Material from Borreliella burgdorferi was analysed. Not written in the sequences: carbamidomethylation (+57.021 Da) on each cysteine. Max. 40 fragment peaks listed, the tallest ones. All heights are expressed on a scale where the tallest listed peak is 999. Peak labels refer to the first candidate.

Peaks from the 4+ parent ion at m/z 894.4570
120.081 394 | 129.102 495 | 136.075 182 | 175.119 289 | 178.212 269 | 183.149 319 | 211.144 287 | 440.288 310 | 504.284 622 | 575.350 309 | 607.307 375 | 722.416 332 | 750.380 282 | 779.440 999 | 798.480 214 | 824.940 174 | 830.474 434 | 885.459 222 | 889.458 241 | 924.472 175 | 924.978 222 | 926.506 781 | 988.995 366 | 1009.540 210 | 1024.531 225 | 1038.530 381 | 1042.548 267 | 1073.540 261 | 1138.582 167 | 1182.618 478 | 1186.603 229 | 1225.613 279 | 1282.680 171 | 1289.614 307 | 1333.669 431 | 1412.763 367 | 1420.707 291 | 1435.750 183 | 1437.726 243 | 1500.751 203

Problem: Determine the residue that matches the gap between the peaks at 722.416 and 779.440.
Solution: The residue mass of glycine (G) is 57.021, which matches the gap of 57.024.

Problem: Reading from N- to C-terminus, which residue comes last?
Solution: Arginine (R).

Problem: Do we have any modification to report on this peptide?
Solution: Yes, record oxidation on M25.

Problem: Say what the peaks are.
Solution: 779.440 = y7 | 926.506 = y8 | 1333.669 = b13 | 120.081 = imm. F | 1038.530 = b20(2+) | 988.995 = b19(2+) | 722.416 = y6 | 183.149 = int PL-CO | 575.350 = y5 | 1289.614 = y11 | 1420.707 = b14 | 175.119 = y1 | 211.144 = int PL | 750.380 = y13(2+) | 1225.613 = y11-CH4SO | 1042.548 = b10 | 1073.540 = y9 | 1186.603 = b12 | 1024.531 = b10-H2O | 924.978 = b18(2+) isotope | 798.480 = b8 | 1009.540 = y9-CH4SO | 1435.750 = y13-CH4SO | 924.472 = b18(2+) | 1138.582 = y10-CH4SO

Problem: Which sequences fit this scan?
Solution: RGIITGSLEDGSFSKVEAEVPLSEM[Oxidation]FGFSTVLR
ID confidence: 0.99

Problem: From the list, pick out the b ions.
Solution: b8, b10, b12, b13, b14, b18, b19 and b20.